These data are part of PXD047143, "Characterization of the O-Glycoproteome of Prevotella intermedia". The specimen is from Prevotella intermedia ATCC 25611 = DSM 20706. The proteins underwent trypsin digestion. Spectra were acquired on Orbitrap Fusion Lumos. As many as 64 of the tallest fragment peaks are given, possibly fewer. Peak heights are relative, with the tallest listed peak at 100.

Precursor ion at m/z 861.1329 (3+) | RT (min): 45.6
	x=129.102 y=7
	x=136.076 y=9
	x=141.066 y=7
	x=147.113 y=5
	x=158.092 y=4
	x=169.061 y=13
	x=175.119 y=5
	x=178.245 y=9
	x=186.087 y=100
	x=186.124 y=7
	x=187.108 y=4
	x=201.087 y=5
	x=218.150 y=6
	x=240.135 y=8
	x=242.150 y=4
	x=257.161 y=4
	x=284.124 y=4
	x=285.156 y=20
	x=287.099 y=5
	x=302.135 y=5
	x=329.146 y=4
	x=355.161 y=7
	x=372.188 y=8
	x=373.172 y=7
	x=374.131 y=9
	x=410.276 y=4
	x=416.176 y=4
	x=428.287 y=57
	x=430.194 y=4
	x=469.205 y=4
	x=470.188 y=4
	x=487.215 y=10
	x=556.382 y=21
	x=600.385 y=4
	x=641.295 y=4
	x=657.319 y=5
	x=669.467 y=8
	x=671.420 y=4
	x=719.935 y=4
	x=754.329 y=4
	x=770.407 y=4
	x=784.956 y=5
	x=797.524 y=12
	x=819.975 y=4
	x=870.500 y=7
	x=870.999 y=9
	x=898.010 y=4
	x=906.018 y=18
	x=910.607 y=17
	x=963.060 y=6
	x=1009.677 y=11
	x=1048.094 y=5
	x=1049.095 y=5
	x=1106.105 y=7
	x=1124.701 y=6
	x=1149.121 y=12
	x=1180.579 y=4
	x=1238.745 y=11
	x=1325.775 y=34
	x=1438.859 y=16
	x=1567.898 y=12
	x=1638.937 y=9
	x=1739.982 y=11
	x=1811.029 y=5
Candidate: ANVSN[+0.9840]GNIATAEISNDVLQLKPLAK [0.80] or another sequence or form [0.20]
Precursor neutral mass: 2580.377 Da
Peak annotations:
- y1, 147.113
- y2, 218.150
- y4, 428.287
- y5, 556.382
- y6, 669.467
- y7, 797.524
- y8, 910.607
- y9, 1009.677
- y10, 1124.701
- y11, 1238.745
- y12, 1325.775
- y13, 1438.859
- y13 2+, 719.935
- y14, 1567.898
- y15, 1638.937
- y15 2+, 819.975
- y16, 1739.982
- y16 2+, 870.500
- y17, 1811.029
- y17 2+, 906.018
- y20 2+, 1048.094
- y22 2+, 1149.121
- b2, 186.087
- b3, 285.156
- b4, 372.188
- b5, 487.215
- y1-H2O, 129.102
- y4-H2O, 410.276
- b2-NH3, 169.061
- b4-NH3, 355.161
- b5-H2O, 469.205
- b5-NH3, 470.188
- a2, 158.092
- a3, 257.161
- int. VS, 187.108
- int. AE, 201.087
- int. LQ, 242.150
- int. VSN[+0.9840]-H2O, 284.124
- int. N[+0.9840]GN, 287.099
- int. VSN[+0.9840], 302.135
- int. NDV, 329.146
- int. ATAE, 373.172
- int. SN[+0.9840]GN, 374.131
- int. NVSN[+0.9840], 416.176
- int. ISND, 430.194
- y16 2+ isotope, 870.999